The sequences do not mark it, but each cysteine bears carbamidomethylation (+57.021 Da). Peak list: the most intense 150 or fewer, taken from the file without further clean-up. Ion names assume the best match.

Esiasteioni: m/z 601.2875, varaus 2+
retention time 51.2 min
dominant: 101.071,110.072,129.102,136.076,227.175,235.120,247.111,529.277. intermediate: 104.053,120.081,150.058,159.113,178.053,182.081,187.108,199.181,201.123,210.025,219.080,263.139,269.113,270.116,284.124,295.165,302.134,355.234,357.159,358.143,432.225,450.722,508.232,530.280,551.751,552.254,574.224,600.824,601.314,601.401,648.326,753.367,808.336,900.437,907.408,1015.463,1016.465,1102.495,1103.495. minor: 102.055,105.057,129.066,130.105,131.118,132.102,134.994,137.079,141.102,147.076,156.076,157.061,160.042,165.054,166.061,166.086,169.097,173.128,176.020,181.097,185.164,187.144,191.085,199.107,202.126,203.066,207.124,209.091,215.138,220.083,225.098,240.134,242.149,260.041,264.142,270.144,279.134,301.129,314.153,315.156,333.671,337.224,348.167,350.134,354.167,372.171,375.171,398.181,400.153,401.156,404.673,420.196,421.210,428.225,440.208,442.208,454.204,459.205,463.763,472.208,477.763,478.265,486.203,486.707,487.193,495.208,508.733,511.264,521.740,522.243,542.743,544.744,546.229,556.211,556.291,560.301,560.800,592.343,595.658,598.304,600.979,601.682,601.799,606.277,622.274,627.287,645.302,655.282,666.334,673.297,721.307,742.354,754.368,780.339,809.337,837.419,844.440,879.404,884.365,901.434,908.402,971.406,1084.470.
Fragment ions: 132.102 [y1 +L], 295.165 [y2 +Y], 432.225 [y3 +H], 529.277 [y4 +P], 666.334 [y5 +H], 333.671 [y5++], 753.367 [y6 +S], 900.437 [y7 +F], 450.722 [y7++], 1015.463 [y8 +D], 508.232 [y8++], 1102.495 [y9 +S], 551.751 [y9++], 187.108 [b2 +VS], 302.134 [b3 +D], 673.297 [b6 +FSH], 907.408 [b8 +PH], 454.204 [b8++], 511.264 [y4-H2O], 542.743 [y9-H2O++], 169.097 [b2-H2O], 284.124 [b3-H2O], 655.282 [b6-H2O], 159.113 [a2], 645.302 [a6], 350.134 [internal SDF], 398.181 [internal PHY], 487.193 [internal DFSH], 110.072 [imm. H], 120.081 [imm. F], 136.076 [imm. Y], 137.079 [imm. Y isotope], 508.733 [y8++ isotope], 530.280 [y4 isotope], 552.254 [y9++ isotope], 754.368 [y6 isotope], 901.434 [y7 isotope], 1016.465 [y8 isotope], 1103.495 [y9 isotope]
Peptide call: VSDFSHPHYL (99%)
Formula: C56H76N14O16; Precursor mass error: +3.4 ppm; Protein: Cytosolic non-specific dipeptidase (CNDP2, Q96KP4); Location: 386-395; Measured neutral mass: 1200.560 Da; Residues the ladder does not order: none

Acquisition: The analysed material came from Homo sapiens. The sample: material: prefrontal cortex, sarkosyl-insoluble filament extract; clinical group: FTLD-TDP type C; extract: sarkosyl-insoluble, chymotrypsin digest; fraction: 3. The digest was prepared with chymotrypsin. Which instrument and fragmentation? Q Exactive Plus and HCD.